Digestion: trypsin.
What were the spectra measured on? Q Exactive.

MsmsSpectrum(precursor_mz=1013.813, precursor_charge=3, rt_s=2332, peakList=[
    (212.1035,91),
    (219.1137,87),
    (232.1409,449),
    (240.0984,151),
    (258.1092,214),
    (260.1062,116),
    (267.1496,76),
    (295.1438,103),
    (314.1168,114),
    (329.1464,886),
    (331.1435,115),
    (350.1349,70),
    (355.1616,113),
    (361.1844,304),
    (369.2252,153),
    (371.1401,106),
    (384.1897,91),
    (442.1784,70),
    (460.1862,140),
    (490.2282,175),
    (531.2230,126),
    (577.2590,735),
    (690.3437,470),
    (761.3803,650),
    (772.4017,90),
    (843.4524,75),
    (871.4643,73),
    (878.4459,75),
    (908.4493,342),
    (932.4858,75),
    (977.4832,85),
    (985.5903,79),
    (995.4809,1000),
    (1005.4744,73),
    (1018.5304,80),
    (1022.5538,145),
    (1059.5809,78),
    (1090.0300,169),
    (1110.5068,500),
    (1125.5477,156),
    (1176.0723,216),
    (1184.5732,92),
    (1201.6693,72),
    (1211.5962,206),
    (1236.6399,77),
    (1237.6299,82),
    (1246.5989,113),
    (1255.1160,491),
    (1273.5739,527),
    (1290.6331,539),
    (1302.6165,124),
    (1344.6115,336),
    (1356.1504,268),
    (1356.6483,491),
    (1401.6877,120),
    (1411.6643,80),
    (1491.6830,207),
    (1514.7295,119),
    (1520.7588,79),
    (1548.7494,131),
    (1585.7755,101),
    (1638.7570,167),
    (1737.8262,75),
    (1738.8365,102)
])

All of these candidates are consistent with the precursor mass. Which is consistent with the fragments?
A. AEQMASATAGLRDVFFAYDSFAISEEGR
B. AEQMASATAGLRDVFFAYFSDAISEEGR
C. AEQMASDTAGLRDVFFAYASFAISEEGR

AEQMASATAGLRDVFFAYDSFAISEEGR, listed as A. The b and y ions that match come to 27 for A, 25 for B and 15 for C.

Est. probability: 99%
Explained peaks:
  219.1137 internal FA
  232.1409 y2
  240.0984 internal EQ-H2O
  258.1092 internal EQ
  260.1062 internal QM
  267.1496 internal FF-CO
  295.1438 internal FF
  329.1464 b3
  331.1435 internal QMA
  350.1349 internal AYD
  361.1844 y3
  442.1784 b4-H2O
  460.1862 b4
  490.2282 y4
  531.2230 b5
  577.2590 y5
  690.3437 y6
  761.3803 y7
  908.4493 y8
  977.4832 y9-H2O
  995.4809 y9
  1090.0300 y19++
  1110.5068 y10
  1125.5477 y20++
  1176.0723 y21++
  1211.5962 y22++
  1246.5989 y23-NH3++
  1255.1160 y23++
  1273.5739 y11
  1290.6331 y24++
  1302.6165 b13
  1344.6115 y12
  1356.1504 y25++
  1356.6483 y25++ M+1
  1401.6877 b14
  1411.6643 y26-NH3++
  1491.6830 y13
  1520.7588 a15
  1548.7494 b15
  1638.7570 y14
  1737.8262 y15
  1738.8365 y15 M+1